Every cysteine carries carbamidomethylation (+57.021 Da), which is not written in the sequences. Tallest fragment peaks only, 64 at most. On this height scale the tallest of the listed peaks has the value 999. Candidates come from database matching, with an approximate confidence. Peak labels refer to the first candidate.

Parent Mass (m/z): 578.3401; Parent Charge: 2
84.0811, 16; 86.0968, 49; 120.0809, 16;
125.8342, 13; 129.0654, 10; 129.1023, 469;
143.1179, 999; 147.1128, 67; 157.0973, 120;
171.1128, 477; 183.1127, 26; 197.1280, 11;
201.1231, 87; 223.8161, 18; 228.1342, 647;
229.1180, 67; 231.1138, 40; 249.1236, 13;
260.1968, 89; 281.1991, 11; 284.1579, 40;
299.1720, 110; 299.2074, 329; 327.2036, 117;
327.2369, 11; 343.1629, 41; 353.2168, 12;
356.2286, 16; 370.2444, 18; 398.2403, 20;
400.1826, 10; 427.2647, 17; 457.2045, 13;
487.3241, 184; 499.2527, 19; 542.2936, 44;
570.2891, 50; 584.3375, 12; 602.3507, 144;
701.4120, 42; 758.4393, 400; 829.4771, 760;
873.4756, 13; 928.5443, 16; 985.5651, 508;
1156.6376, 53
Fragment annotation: y1 (147.1128) | y2 (260.1968) | y5 (487.3241) | y6 (602.3507) | y7 (701.4120) | y8 (758.4393) | y9 (829.4771) | y10 (928.5443) | y11 (985.5651) | b2 (171.1128) | b3 (228.1342) | b4 (327.2036) | b5 (398.2403) | y1-H2O (129.1023) | y6-H2O (584.3375) | a2 (143.1179) | a4 (299.2074) | a5 (370.2444) | internal AG (129.0654) | internal VG (157.0973) | internal AGVD (343.1629) | Imm-K-NH3 (84.0811) | Imm-L/I (86.0968)
Candidates:
* AVGVAGVDGGILK	0.99
Modifications: none; Chemical formula: C51H90N14O16; Error: -0.2 ppm; Share of listed intensity explained: 89%; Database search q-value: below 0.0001; From protein: Putative [LysW]-aminoadipate/[LysW]-glutamate kinase (argB, A0A060HQX8); Position in protein: 97-109; Taxon: Nitrososphaera viennensis

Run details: organism=Nitrososphaera viennensis EN76. The digesting enzyme was trypsin. Instrument = Q Exactive Plus. Multiply charged fragments may be listed at their singly charged m/z, since the data were charge-deconvoluted.